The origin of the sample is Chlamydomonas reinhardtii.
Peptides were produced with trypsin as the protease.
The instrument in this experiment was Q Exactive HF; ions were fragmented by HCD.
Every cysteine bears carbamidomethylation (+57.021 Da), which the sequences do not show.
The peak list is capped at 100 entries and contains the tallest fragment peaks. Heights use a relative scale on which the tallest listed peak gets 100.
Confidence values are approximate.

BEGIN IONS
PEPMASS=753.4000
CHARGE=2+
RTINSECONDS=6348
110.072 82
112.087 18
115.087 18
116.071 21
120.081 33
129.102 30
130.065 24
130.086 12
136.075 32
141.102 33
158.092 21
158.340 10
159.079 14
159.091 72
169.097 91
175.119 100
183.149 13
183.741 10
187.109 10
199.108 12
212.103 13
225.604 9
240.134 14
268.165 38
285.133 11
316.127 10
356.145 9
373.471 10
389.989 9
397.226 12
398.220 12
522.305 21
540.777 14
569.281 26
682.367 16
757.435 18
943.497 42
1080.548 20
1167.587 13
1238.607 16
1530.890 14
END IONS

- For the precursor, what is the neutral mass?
  Neutral mass = 2 × (m/z − 1.00728) = 1504.785 Da.

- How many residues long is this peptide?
  Peptide length = 15 residues.

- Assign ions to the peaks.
  y1 +R at 175.12, y7 at 757.44, y9 +GE at 943.50, y10 +H at 1080.55, y10++ at 540.78, y11 +S at 1167.59, y12 +A at 1238.61, b2 +PA at 169.10, b3 +V at 268.17, y1-NH3 at 158.09, a2 at 141.10, imm(H) at 110.07, imm(R-NH3) at 112.09

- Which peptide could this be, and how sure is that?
  PAVASHGEALAAQQR - 0.99

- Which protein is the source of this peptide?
  Uncharacterized protein (CHLRE_11g467580v5, A0A2K3D7D0), residues 153 to 167.

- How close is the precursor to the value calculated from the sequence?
  The expected m/z is 753.3946, making the error +7.2 ppm.

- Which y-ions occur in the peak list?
  y1, y7, y9, y10, y11 and y12.

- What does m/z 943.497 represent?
  Identity of m/z 943.497: y9 - the last 9 residues (GEALAAQQR), charge 1+.